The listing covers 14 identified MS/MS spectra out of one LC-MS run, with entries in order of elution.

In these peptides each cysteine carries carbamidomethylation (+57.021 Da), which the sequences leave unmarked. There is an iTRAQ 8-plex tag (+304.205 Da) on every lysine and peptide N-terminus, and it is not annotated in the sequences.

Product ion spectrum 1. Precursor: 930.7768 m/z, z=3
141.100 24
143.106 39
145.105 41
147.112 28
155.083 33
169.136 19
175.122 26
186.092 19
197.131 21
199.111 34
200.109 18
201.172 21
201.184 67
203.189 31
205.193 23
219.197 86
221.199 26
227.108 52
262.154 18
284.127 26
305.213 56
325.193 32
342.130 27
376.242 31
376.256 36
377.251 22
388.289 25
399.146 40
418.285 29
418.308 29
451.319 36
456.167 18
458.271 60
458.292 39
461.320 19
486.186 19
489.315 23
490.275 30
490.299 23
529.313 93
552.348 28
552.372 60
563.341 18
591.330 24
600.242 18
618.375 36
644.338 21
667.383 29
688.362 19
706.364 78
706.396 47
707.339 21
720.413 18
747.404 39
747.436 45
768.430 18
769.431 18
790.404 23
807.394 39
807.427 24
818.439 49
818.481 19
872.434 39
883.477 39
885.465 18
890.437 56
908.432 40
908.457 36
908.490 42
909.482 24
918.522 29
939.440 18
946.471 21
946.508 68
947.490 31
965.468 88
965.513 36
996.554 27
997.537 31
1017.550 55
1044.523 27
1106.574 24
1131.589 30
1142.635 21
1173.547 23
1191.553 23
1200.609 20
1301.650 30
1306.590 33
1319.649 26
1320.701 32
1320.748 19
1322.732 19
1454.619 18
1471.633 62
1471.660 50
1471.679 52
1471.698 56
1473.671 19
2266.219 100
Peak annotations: 175.122 -> y1 +R | 262.154 -> y2 +S | 458.271 -> y4 +PV | 529.313 -> y5 +A | 644.338 -> y6 +D | 1044.523 -> y10 | 1173.547 -> y11 +E | 1471.679 -> y15 | 618.375 -> b3 +LAE | 747.404 -> b4 +E | 946.508 -> b6 +AQ | 1017.550 -> b7 +A | 1131.589 -> b8 +N | 1319.649 -> b10 +ST | 1200.609 -> b9-H2O | 1301.650 -> b10-H2O | 918.522 -> a6 | 305.213 -> tag ion
Possible identities: {"LAEEAQANSTPGGSESQNADAPVSR": 0.99}
Protein: Protein ROOT HAIR DEFECTIVE 3 homolog (Ahy_B04g069788, A0A444ZDK8); Residues the ladder does not order: L1-E3, A5-Q6, S9-T10, P11-S14, S16-A19, P22-V23

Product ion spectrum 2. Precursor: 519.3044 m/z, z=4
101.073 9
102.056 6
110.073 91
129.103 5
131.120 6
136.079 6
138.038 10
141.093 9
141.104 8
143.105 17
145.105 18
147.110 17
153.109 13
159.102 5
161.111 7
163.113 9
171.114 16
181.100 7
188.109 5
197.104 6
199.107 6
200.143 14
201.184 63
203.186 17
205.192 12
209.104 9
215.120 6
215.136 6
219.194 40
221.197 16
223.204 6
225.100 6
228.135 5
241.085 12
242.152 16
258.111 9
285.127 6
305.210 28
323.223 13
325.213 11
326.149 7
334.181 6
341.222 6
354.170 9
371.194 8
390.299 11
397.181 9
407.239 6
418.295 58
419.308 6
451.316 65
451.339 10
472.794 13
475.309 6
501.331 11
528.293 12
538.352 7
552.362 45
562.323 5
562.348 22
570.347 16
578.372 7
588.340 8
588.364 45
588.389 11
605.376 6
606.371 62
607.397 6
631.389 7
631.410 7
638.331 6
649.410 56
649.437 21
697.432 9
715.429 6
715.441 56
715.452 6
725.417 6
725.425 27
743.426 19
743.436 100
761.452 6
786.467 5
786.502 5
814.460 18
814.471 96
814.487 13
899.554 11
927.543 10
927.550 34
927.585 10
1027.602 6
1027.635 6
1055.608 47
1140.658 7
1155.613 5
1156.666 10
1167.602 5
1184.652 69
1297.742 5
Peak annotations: 451.316 -> y1 +K | 552.362 -> y2 +T | 649.410 -> y3 +P | 325.213 -> y3++ | 418.295 -> b1 +I | 606.371 -> b3 +TS | 743.436 -> b4 +H | 814.471 -> b5 +A | 927.550 -> b6 +L | 1055.608 -> b7 +Q | 1184.652 -> b8 +E | 1297.742 -> b9 +L | 631.410 -> y3-H2O | 501.331 -> b2-H2O | 588.364 -> b3-H2O | 725.425 -> b4-H2O | 390.299 -> a1 | 578.372 -> a3 | 715.441 -> a4 | 899.554 -> a6 | 171.114 -> PT-CO internal | 199.107 -> PT internal | 209.104 -> HA internal | 397.181 -> TSHA internal | 110.073 -> H immonium | 305.210 -> tag ion
Possible identities: {"ITSHALQELQPTK": 0.99}
Protein: ERBB-3 BINDING PROTEIN 1 (Ahy_A02g006661, A0A445AKL9); Residues the ladder does not order: T2-S3

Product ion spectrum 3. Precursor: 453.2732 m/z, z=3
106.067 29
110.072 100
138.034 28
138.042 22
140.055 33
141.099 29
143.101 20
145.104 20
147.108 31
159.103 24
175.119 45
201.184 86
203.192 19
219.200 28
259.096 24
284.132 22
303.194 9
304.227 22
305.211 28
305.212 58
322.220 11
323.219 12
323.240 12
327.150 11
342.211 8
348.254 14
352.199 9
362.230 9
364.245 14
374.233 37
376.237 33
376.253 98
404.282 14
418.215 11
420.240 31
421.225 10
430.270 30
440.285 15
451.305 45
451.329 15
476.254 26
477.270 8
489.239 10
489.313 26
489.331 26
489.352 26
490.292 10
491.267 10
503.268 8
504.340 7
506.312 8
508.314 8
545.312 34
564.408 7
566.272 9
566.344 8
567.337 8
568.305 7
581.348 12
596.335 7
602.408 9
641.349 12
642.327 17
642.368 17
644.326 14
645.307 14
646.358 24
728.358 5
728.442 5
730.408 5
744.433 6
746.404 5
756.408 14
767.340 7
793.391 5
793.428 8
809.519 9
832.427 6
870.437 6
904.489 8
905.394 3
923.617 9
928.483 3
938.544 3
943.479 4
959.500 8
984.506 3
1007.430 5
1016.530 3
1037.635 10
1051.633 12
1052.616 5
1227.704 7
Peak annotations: 175.119 -> y1 +R | 430.270 -> y4 +AAL | 545.312 -> y5 +D | 642.368 -> y6 +P | 756.408 -> y7 +N | 376.253 -> b1 +A | 489.331 -> b2 +L | 602.408 -> b3 +I | 342.211 -> y3-NH3 | 1052.616 -> b8-H2O | 348.254 -> a1 | 305.212 -> tag ion
Possible identities: {"ALINPDAALR": 0.98}
Residues the ladder does not order: A7-L9

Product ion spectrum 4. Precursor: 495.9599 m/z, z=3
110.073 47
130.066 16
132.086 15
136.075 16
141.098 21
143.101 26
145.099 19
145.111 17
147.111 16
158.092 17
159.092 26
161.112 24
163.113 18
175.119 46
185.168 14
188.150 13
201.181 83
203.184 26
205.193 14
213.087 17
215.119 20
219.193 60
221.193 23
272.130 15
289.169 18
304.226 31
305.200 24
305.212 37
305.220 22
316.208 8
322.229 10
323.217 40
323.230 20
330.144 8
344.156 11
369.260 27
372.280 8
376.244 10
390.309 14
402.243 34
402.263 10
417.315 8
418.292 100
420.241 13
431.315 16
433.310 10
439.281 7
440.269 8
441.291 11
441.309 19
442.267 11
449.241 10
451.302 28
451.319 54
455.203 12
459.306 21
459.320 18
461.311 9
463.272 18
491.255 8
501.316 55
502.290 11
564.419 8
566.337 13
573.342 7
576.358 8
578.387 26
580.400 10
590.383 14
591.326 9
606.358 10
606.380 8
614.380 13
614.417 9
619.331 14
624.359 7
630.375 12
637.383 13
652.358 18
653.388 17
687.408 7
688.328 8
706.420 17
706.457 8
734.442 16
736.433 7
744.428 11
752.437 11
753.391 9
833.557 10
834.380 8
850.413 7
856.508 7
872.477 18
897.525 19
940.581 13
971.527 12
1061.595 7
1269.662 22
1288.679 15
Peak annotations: 175.119 -> y1 +R | 402.243 -> y4 +IGG | 501.316 -> y5 +V | 856.508 -> y9 | 971.527 -> y10 +D | 418.292 -> b1 +L | 630.375 -> b3 +PD | 687.408 -> b4 +G | 744.428 -> b5 +G | 872.477 -> b6 +Q | 158.092 -> y1-NH3 | 272.130 -> y3-NH3 | 420.241 -> y9-NH3++ | 390.309 -> a1 | 305.212 -> tag ion
Possible identities: {"LPDGGQIVIGGR": 0.90}
Residues the ladder does not order: I9-G11

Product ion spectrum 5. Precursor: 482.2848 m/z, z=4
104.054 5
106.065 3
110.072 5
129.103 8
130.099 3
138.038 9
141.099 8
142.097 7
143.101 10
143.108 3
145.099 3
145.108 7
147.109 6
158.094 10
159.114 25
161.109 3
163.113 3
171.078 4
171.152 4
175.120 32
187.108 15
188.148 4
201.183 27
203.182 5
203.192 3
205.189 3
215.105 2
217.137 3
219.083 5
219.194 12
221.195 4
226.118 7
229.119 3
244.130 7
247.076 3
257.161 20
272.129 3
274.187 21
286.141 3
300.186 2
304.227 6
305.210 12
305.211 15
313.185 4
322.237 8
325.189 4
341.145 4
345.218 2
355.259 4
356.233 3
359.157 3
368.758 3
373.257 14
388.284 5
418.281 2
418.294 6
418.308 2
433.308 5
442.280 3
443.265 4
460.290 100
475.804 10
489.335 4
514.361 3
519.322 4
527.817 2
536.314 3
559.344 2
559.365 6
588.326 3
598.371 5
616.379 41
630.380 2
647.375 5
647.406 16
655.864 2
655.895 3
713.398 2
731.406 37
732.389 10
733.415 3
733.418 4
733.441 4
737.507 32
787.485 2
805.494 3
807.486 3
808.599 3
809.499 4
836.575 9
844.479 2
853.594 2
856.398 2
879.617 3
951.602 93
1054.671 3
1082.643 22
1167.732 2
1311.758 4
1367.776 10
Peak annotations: 175.120 -> y1 +R | 274.187 -> y2 +V | 373.257 -> y3 +V | 460.290 -> y4 +S | 559.365 -> y5 +V | 616.379 -> y6 +G | 731.406 -> y7 +D | 844.479 -> y8 +L | 737.507 -> b1 +K | 836.575 -> b2 +V | 951.602 -> b3 +D | 1082.643 -> b4 +M | 598.371 -> b5++ +L | 655.895 -> b6++ +D | 1367.776 -> b7 +G | 158.094 -> y1-NH3 | 257.161 -> y2-NH3 | 356.233 -> y3-NH3 | 442.280 -> y4-H2O | 443.265 -> y4-NH3 | 713.398 -> y7-H2O | 647.375 -> b6-NH3++ | 808.599 -> a2 | 159.114 -> VS-CO internal | 187.108 -> VS internal | 215.105 -> VD internal | 226.118 -> GVS-H2O internal | 229.119 -> LD internal | 244.130 -> GVS internal | 247.076 -> DM internal | 286.141 -> LDG internal | 359.157 -> DGVS internal | 104.054 -> M immonium | 305.211 -> tag ion
Possible identities: {"KVDMLDGVSVVR": 0.99}
Protein: Large ribosomal subunit protein uL6 alpha-beta domain-containing protein (Ahy_B04g069768, A0A444ZDI4); Residues the ladder does not order: none

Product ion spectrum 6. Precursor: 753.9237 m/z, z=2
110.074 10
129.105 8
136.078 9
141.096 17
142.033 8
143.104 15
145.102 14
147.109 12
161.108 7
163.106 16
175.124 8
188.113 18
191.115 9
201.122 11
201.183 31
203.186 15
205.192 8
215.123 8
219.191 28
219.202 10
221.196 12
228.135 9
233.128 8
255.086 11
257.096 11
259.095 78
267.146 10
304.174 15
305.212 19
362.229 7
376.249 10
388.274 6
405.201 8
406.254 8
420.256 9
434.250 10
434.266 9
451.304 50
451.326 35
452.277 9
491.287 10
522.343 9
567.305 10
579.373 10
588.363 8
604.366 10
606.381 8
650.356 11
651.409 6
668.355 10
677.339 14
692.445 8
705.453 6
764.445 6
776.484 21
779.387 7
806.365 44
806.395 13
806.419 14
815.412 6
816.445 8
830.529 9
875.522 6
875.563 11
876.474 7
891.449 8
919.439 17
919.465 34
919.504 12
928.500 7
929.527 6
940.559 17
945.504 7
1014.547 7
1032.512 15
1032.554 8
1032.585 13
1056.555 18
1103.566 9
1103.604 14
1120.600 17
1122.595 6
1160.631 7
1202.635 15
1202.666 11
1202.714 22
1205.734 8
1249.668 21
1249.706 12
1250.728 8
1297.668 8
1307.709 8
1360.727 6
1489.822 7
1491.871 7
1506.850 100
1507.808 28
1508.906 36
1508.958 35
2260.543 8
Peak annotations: 579.373 -> y2 +QK | 692.445 -> y3 +I | 940.559 -> y5 +TF | 452.277 -> b1 +F | 567.305 -> b2 +D | 668.355 -> b3 +T | 815.412 -> b4 +F | 928.500 -> b5 +I | 1056.555 -> b6 +Q | 305.212 -> tag ion
Possible identities: {"FDTFIQK": 0.90}
Residues the ladder does not order: none

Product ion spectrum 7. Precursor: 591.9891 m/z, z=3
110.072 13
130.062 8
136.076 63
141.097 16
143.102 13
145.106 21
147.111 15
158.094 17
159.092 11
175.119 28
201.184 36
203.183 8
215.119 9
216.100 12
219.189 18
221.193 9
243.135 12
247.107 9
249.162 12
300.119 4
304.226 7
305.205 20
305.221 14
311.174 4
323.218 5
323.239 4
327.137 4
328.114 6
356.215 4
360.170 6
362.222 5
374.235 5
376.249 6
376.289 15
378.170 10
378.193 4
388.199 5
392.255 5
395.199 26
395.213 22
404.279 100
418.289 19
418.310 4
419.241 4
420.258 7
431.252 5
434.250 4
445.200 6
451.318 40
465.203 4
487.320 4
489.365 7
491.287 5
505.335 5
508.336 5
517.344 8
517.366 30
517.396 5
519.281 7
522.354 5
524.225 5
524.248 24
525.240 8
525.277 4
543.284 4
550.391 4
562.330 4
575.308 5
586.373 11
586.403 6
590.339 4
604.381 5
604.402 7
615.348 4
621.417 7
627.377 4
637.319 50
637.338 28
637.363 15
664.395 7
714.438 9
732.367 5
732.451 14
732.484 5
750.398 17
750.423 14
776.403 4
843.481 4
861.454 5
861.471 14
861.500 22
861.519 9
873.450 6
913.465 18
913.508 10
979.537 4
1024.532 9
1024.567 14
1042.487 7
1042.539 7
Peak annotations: 175.119 -> y1 +R | 395.199 -> y3 +YG | 524.248 -> y4 +E | 637.338 -> y5 +L | 750.423 -> y6 +I | 913.465 -> y7 +Y | 1042.539 -> y8 +E | 404.279 -> b1 +V | 517.366 -> b2 +I | 604.402 -> b3 +S | 732.451 -> b4 +Q | 861.500 -> b5 +E | 1024.567 -> b6 +Y | 158.094 -> y1-NH3 | 378.170 -> y3-NH3 | 714.438 -> b4-H2O | 843.481 -> b5-H2O | 376.289 -> a1 | 489.365 -> a2 | 519.281 -> EYIL internal | 136.076 -> Y immonium
Possible identities: {"VISQEYILEYGR": 0.99}
Residues the ladder does not order: Y10-G11

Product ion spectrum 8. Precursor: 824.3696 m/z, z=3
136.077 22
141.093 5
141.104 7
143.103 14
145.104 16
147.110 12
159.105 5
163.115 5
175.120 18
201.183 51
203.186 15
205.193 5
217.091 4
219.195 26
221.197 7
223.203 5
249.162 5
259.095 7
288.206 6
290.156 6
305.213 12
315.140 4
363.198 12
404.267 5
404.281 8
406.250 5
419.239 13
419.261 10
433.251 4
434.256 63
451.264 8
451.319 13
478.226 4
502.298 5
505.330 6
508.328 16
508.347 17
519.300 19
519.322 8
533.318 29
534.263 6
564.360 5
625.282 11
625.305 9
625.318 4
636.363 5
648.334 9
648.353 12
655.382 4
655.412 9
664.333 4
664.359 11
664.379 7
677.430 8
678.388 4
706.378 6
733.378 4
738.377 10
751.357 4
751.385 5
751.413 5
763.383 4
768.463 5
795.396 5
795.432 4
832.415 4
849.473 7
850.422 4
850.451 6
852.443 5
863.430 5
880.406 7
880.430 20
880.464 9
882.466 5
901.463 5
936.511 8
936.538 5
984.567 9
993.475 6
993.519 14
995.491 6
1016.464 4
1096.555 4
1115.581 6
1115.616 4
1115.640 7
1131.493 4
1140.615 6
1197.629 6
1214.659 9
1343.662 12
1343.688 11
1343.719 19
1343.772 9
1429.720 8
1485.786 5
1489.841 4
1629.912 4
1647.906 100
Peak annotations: 175.120 -> y1 +R | 288.206 -> y2 +I | 451.264 -> y3 +Y | 564.360 -> y4 +L | 677.430 -> y5 +L | 849.473 -> y7 +GD | 936.511 -> y8 +S | 1096.555 -> y9 +C | 419.261 -> b1 +N | 706.378 -> b3 +TW | 850.422 -> b5 +GS | 433.251 -> y3-H2O | 502.298 -> b2-H2O | 832.415 -> b5-H2O | 995.491 -> b6-H2O | 678.388 -> a3 | 136.077 -> Y immonium | 305.213 -> tag ion
Possible identities: {"NTWGSYDCSCSGDLLYIR": 0.90}
Residues the ladder does not order: T2-W3, G4-S5, Y6-S9, G12-D13

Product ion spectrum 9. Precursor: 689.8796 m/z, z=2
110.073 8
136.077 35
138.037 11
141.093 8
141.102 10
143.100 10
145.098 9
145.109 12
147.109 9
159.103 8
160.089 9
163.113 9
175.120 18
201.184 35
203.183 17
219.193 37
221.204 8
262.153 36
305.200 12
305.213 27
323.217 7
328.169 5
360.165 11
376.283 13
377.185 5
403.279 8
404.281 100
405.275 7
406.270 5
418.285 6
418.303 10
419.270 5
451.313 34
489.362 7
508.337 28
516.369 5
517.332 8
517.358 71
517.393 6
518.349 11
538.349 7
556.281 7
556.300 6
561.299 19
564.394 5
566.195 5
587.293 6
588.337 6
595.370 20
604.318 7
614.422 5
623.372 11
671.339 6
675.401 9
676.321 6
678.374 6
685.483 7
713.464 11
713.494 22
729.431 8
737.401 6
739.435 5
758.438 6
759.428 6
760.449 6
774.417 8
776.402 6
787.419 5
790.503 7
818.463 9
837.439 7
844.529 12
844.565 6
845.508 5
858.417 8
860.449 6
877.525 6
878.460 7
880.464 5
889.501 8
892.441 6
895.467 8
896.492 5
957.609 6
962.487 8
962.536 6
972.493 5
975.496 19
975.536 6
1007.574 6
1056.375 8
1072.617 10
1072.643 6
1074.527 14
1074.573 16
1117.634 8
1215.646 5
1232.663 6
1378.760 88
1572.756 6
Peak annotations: 175.120 -> y1 +R | 262.153 -> y2 +S | 561.299 -> y5 +AID | 676.321 -> y6 +D | 975.496 -> y8 +IW | 404.281 -> b1 +V | 517.358 -> b2 +I | 818.463 -> b4 +WD | 889.501 -> b5 +A | 1117.634 -> b7 +ID | 376.283 -> a1 | 489.362 -> a2 | 1378.760 -> precursor | 305.213 -> tag ion
Possible identities: {"VIWDAIDSR": 0.99}
Protein: Phagocyte signaling-impaired protein (Ahy_B07g087114, A0A444YB92); Residues the ladder does not order: I6-D7

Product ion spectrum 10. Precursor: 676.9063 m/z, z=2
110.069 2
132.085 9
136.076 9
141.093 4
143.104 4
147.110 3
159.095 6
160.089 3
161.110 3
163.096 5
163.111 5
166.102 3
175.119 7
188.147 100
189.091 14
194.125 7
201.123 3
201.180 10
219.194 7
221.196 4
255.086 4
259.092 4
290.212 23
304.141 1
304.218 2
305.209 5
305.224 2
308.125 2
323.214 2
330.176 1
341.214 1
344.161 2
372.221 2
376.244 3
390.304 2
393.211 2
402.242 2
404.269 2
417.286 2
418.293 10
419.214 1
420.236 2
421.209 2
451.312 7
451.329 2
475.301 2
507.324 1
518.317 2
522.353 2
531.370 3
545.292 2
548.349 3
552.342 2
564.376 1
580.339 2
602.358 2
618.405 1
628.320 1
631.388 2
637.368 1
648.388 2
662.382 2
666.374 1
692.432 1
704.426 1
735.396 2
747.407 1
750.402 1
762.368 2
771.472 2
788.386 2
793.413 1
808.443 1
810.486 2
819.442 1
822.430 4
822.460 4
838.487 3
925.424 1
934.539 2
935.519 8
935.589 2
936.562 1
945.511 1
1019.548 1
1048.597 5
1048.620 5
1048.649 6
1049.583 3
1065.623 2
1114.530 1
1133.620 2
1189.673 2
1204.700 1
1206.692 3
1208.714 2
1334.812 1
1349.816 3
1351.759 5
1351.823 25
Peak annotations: 175.119 -> y1 +R | 402.242 -> y3 +NI | 735.396 -> y6 +GYI | 822.460 -> y7 +S | 935.519 -> y8 +L | 418.293 -> b1 +L | 531.370 -> b2 +L | 618.405 -> b3 +S | 838.487 -> b5 +GY | 1065.623 -> b7 +IN | 1048.597 -> b7-NH3 | 390.304 -> a1 | 136.076 -> Y immonium | 305.209 -> tag ion
Possible identities: {"LLSGYINIR": 0.90}
Protein: Riboflavin synthase (Ahy_B03g067116, A0A445A635); Residues the ladder does not order: G4-Y5

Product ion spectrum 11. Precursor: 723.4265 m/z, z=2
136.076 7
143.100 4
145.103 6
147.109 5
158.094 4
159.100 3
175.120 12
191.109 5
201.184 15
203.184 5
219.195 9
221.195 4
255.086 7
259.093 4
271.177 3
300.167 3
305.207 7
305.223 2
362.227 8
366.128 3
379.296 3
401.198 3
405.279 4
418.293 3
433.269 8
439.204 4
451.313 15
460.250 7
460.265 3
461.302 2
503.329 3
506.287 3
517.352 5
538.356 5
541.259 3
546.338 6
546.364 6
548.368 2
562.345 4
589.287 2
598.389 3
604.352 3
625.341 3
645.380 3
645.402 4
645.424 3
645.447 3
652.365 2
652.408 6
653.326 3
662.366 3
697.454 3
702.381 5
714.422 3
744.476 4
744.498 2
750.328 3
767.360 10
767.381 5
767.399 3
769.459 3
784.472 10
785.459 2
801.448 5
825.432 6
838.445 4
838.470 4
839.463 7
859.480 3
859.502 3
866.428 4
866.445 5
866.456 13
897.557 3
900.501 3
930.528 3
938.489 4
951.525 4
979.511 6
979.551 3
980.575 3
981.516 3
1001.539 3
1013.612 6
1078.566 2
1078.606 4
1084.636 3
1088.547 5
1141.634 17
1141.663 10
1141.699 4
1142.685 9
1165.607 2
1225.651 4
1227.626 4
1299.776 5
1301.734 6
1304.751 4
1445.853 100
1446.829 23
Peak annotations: 175.120 -> y1 +R | 460.250 -> y4 +GLD | 589.287 -> y5 +E | 702.381 -> y6 +L | 801.448 -> y7 +V | 900.501 -> y8 +V | 1013.612 -> y9 +L | 1084.636 -> y10 +A | 433.269 -> b2 +GA | 546.364 -> b3 +L | 645.424 -> b4 +V | 744.498 -> b5 +V | 158.094 -> y1-NH3 | 405.279 -> a2 | 714.422 -> precursor-H2O++
Possible identities: {"GALVVLEGLDR": 0.90}
Residues the ladder does not order: G8-D10

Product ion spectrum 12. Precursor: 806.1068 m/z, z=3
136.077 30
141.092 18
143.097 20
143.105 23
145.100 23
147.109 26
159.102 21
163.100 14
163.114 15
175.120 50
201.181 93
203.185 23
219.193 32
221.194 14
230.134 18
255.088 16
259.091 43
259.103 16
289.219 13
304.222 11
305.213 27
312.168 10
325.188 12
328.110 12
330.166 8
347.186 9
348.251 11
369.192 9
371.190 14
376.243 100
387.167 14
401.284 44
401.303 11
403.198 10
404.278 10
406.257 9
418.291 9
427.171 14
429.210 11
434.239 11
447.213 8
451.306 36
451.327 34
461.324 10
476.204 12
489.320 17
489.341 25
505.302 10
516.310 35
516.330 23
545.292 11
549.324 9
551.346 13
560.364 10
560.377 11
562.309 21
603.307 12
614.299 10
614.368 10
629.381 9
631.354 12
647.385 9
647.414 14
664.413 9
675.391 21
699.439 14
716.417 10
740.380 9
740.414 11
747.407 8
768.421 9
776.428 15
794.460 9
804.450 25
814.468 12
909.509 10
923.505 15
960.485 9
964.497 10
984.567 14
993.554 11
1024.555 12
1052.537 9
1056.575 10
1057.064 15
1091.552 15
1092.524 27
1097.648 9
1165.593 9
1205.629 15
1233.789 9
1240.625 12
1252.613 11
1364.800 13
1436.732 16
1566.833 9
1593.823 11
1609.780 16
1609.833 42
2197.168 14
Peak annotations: 175.120 -> y1 +R | 401.284 -> y3 +LL | 516.310 -> y4 +D | 1364.800 -> y9 | 747.407 -> y10++ +E | 964.497 -> y14++ | 376.243 -> b1 +A | 489.341 -> b2 +I | 560.377 -> b3 +A | 647.414 -> b4 +S | 794.460 -> b5 +F | 923.505 -> b6 +E | 1052.537 -> b7 +E | 1240.625 -> b9 +MG | 614.299 -> y5-NH3 | 629.381 -> b4-H2O | 1165.593 -> b8-H2O | 1056.575 -> b14-NH3++ | 348.251 -> a1 | 1024.555 -> a7 | 305.213 -> tag ion
Possible identities: {"AIASFEEMGIKDDLLR": 0.99}
Residues the ladder does not order: M8-G9, I10-D12

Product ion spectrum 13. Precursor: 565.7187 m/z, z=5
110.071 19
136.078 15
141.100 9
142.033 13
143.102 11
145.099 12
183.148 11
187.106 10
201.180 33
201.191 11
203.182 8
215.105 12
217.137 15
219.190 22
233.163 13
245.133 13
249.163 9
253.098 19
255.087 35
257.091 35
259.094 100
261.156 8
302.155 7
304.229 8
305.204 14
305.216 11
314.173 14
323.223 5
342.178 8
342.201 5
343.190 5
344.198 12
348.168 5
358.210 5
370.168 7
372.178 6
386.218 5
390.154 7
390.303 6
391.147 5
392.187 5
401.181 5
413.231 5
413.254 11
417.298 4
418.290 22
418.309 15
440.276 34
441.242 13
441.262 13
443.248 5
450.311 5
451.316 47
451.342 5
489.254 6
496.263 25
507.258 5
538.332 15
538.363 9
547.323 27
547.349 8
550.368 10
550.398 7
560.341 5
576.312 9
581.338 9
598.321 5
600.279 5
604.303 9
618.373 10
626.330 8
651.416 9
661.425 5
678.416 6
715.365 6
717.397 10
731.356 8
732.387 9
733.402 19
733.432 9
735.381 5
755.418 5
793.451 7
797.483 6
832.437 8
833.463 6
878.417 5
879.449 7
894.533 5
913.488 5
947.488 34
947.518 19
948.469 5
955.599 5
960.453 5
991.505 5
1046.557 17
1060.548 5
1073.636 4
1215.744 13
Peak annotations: 451.316 -> y1 +K | 755.418 -> y10++ | 418.290 -> b1 +L | 547.349 -> b2 +E | 618.373 -> b3 +A | 733.402 -> b4 +D | 947.488 -> b6 +VD | 1046.557 -> b7 +V | 661.425 -> y3-NH3 | 390.303 -> a1 | 136.078 -> Y immonium
Possible identities: {"LEADVDVVVAPPFVYIDQVK": 0.90}
Residues the ladder does not order: V5-D6, V8-A10, P11-V19

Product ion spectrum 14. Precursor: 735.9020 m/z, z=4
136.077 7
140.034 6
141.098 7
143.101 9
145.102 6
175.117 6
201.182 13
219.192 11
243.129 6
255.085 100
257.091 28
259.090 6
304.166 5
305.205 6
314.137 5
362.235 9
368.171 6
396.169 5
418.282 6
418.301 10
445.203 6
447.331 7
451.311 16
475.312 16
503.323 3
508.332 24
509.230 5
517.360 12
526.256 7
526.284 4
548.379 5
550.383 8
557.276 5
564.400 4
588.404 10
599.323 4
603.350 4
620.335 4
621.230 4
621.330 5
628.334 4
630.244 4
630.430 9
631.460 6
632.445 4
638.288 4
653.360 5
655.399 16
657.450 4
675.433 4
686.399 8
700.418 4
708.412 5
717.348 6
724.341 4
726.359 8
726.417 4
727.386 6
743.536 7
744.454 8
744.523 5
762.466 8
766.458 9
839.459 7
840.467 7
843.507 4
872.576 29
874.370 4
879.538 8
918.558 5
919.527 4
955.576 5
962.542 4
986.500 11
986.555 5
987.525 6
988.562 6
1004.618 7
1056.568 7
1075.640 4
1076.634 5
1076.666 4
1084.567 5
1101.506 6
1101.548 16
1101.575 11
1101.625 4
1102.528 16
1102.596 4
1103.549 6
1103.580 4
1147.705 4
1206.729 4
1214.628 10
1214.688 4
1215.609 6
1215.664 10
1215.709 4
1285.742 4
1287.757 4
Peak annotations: 451.311 -> y1 +K | 550.383 -> y2 +V | 766.458 -> y4 +SE | 879.538 -> y5 +L | 362.235 -> b1 +G | 475.312 -> b2 +I | 588.404 -> b3 +L | 675.433 -> b4 +S | 762.466 -> b5 +S | 918.558 -> b7 +VG | 744.454 -> b5-H2O | 843.507 -> b6-H2O | 447.331 -> a2
Possible identities: {"GILSSVGAEADDDSITLLLSEVK": 0.90}
Residues the ladder does not order: V6-G7, A8-L18, S20-E21

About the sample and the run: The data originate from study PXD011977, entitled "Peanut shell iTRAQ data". Source species: Arachis hypogaea. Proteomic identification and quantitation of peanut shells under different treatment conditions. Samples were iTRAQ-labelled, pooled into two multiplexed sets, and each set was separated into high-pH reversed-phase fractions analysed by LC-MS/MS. Sample details: run type: fraction series; material: shell; extract: high-pH reversed-phase peptide fraction; itraq channels: mixed treatment conditions. The digestion used trypsin. Spectrometer: TripleTOF 5600.